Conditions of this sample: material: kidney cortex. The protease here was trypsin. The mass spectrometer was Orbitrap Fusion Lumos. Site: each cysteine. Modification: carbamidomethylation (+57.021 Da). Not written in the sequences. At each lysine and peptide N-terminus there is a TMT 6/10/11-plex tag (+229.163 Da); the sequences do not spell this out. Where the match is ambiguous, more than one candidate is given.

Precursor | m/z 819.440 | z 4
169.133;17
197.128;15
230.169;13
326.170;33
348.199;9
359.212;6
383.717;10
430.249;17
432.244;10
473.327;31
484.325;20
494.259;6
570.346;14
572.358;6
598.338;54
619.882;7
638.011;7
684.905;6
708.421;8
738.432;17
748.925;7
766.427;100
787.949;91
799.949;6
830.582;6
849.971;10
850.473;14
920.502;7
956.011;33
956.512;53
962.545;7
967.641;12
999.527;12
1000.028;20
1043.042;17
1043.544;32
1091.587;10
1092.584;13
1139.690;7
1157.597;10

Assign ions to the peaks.
473.327 = y2+, 830.582 = y3+, 967.641 = y4+, 484.325 = y4++, 1139.690 = y6+, 570.346 = y6++, 619.882 = y7++, 748.925 = y9++, 849.971 = y11++, 956.011 = y13++, 999.527 = y14++, 1043.042 = y15++, 1092.584 = y16++, 359.212 = b1+, 430.249 = b2+, 598.338 = b4+, 766.427 = b6+, 962.545 = b8+, 1091.587 = b9+, 738.432 = a6+, 169.133 = internal PV-CO, 197.128 = internal PV, 326.170 = internal PVE, 494.259 = internal PAPVE, 230.169 = whole tag, 850.473 = y11++ 13C, 956.512 = y13++ 13C, 1000.028 = y14++ 13C, 1043.544 = y15++ 13C

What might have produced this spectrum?
EAPAPAPVEVSSPDTTEEVGDHKPK
P(correct): 99%
Could also be: none

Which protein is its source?
PDZ domain-containing protein (PDZK1, A0ABI7ZKX1), residues 426 to 450.

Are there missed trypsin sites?
Missed cleavages: none.

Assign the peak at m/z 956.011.
Peak m/z 956.011 -> y13++: the last 13 residues (PDTTEEVGDHKPK), charge 2+.